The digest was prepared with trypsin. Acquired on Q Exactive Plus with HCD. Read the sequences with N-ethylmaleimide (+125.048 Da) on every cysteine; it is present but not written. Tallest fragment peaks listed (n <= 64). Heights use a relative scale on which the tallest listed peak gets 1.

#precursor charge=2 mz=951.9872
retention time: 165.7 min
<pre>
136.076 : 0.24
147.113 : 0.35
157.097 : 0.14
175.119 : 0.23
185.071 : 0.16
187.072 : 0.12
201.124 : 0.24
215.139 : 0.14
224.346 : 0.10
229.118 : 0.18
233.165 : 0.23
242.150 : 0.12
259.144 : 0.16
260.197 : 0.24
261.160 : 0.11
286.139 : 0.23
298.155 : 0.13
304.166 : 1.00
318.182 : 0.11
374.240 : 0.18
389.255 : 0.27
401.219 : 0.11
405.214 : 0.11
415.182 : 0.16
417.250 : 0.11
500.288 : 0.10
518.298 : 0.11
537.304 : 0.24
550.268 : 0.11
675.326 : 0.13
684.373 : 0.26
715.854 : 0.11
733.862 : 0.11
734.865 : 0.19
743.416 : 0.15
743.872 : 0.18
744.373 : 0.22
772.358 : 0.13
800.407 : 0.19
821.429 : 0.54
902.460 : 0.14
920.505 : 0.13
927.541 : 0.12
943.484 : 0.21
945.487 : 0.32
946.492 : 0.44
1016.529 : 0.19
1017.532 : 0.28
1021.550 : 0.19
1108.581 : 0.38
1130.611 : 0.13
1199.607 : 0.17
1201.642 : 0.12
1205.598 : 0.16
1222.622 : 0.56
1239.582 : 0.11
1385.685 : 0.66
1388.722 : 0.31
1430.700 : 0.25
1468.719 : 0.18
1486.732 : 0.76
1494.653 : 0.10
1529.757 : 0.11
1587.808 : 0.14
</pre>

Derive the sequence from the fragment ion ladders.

Taking the precursor at m/z 951.9872 with its charge of 2+, we get a neutral mass of 1901.960 Da.

y fragments, read from the C-terminus, starting with one water and one proton (19.018):
y1 147.113: +128.095 = K
y2 260.197: +113.084 = L/I
y3 374.240: +114.043 = N
y4 537.304: +163.064 = Y
y5 684.373: +147.069 = F
y6 821.429: +137.056 = H
y7 920.505: +99.076 = V
y8 1021.550: +101.045 = T
y9 1108.581: +87.031 = S
y10 1222.622: +114.041 = N
y11 1385.685: +163.063 = Y
y12 1486.732: +101.047 = T
Going from the last y ion to the whole peptide (MH+): 416.24 = a stretch of undetermined residues

Series: b; read from: N-terminus; start: a proton (1.007):
b? 157.097: +156.090 = possibly R, or G + V
b? 304.166: +147.069 = F
b? 417.250: +113.084 = L/I
b? 518.298: +101.048 = T
b? 1529.757: +1011.459 = a stretch of undetermined residues
Remainder from the last b ion to MH+ minus water: 355.20 = a stretch of undetermined residues

What the steps support is [156.090 Da]FLTYNSTVHFYNLK; they leave the rest open. Read L as L or I.

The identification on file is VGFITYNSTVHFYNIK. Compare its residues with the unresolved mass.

VG weighs 156.090, for the gap of 156.090.
Calculated mass 1901.968 Da; observed 1901.960 Da.

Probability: 99%
Peak annotations:
136.076,immonium Y
147.113,y1
157.097,b2
201.124,int TV
215.139,int IT
233.165,int FI-CO
260.197,y2
261.160,int FI
304.166,b3
318.182,int GFI
374.240,y3
389.255,a4
417.250,b4
500.288,b5-H2O
518.298,b5
537.304,y4
675.326,b12-NH3 2+
684.373,y5
734.865,y12-H2O 2+
743.872,y12 2+
744.373,y12 2+ M+1
800.407,y13 2+
821.429,y6
902.460,y15 2+
920.505,y7
943.484,precursor-NH3 2+
1021.550,y8
1108.581,y9
1205.598,y10-NH3
1222.622,y10
1385.685,y11
1468.719,y12-H2O
1486.732,y12
1529.757,b13